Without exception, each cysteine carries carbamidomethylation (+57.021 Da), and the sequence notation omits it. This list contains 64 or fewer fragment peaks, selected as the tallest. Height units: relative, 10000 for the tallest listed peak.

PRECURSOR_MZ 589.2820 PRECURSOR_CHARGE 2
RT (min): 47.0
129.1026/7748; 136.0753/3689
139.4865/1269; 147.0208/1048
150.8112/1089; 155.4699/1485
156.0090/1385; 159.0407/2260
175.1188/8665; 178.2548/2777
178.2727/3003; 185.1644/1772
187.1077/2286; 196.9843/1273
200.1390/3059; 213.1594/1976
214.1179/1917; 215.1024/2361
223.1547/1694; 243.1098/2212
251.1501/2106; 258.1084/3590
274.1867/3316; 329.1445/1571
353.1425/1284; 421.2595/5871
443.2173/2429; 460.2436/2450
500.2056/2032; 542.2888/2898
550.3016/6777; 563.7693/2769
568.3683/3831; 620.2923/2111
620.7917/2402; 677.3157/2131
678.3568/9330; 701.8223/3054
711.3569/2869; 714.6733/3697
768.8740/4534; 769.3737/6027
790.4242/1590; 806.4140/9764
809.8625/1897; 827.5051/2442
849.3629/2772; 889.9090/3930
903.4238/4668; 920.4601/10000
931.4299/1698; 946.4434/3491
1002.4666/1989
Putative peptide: [Carbamyl]-DVNQQEFVR - 0.90
Modified residues: carbamylation on the N-terminus; Matched intensity: 38%; Source protein: Small ribosomal subunit protein eS19 (Rps19, Q9CZX8); Protein's organism: Mus musculus; Residues the ladder does not order: none
Peak identities: 159.0407 -> b1 | 175.1188 -> y1 | 258.1084 -> b2 | 274.1867 -> y2 | 421.2595 -> y3 | 500.2056 -> b4 | 550.3016 -> y4 | 678.3568 -> y5 | 806.4140 -> y6 | 903.4238 -> y7-NH3 | 920.4601 -> y7

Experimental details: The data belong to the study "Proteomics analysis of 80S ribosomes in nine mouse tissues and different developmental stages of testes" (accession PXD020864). Sampled organism(s): Mus musculus. Experimental condition: material: brain; time: adult; extract: 80S ribosome (monosome) proteins. Proteolysis: trypsin. Instrument = Orbitrap Fusion Lumos; fragmentation = HCD.